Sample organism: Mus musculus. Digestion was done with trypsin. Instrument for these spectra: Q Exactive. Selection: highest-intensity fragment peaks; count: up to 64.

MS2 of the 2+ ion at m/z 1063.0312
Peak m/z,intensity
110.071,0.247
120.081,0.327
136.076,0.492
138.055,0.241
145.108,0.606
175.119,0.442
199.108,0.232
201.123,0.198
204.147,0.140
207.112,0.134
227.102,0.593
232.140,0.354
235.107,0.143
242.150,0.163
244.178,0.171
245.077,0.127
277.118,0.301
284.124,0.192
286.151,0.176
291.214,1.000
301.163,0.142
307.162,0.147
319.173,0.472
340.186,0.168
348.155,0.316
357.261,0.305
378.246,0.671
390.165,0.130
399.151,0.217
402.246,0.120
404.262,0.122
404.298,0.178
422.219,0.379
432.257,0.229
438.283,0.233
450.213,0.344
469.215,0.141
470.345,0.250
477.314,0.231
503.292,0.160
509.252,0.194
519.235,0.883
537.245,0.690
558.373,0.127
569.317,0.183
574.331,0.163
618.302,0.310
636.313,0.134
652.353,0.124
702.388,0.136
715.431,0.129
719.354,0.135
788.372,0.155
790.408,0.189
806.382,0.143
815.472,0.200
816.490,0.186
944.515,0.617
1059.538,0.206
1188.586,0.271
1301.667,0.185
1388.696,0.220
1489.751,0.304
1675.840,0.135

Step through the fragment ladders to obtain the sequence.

The uncharged mass of the precursor at m/z 1063.0312 (2+) is 2124.048 Da.

From a start of water plus a proton (19.018), the y ions read from the C-terminal end:
y1 175.119: +156.101 = R
y(n) 503.292: +328.173 = a stretch of undetermined residues
y(n) 574.331: +71.039 = A
y(n) 702.388: +128.057 = Q
y(n) 815.472: +113.084 = L/I
y(n) 944.515: +129.043 = E
y(n) 1059.538: +115.023 = D
y(n) 1188.586: +129.048 = E
y(n) 1301.667: +113.081 = L/I
y(n) 1388.696: +87.029 = S
y(n) 1489.751: +101.055 = T
y(n) 1675.840: +186.089 = tentatively W, or S + V, order unknown
From the last y ion to the whole peptide (MH+): 449.22 = a stretch of undetermined residues

The b ions, taken from the N-terminus, build up from a proton (1.007):
b1 232.140: +231.133 = S with the terminal +144.10
b2 319.173: +87.033 = S
b3 450.213: +131.040 = M
b4 537.245: +87.032 = S
b5 636.313: +99.068 = V

Reading, N- to C-terminus: (itraq4)-SSMSVTSLEDELQA[gap 328.173]R (unresolved stretches are given as masses). Mass does not tell L from I, so L stands for either.

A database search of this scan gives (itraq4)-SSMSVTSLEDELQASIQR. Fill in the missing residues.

SIQ accounts for the 328.173 gap (calc. 328.175).
The whole peptide comes to 2124.049 Da, against 2124.048 measured.

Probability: 0.99
Ion assignments: 519.235 [b4-H2O], 537.245 [b4], 944.515 [y8], 145.108 [cleaved tag], 319.173 [b2], 175.119 [y1], 422.219 [a3], 232.140 [b1], 450.213 [b3], 618.302 [b5-H2O], 1489.751 [y13], 1188.586 [y10], 1388.696 [y12], 1059.538 [y9], 815.472 [y7], 201.123 [internal VT], 509.252 [a4], 1301.667 [y11], 286.151 [y2-NH3], 574.331 [y5], 242.150 [internal LQ], 503.292 [y4], 806.382 [b7-H2O], 301.163 [b2-H2O], 204.147 [a1], 702.388 [y6], 1675.840 [y15], 719.354 [b6-H2O], 636.313 [b5], 245.077 [internal ED]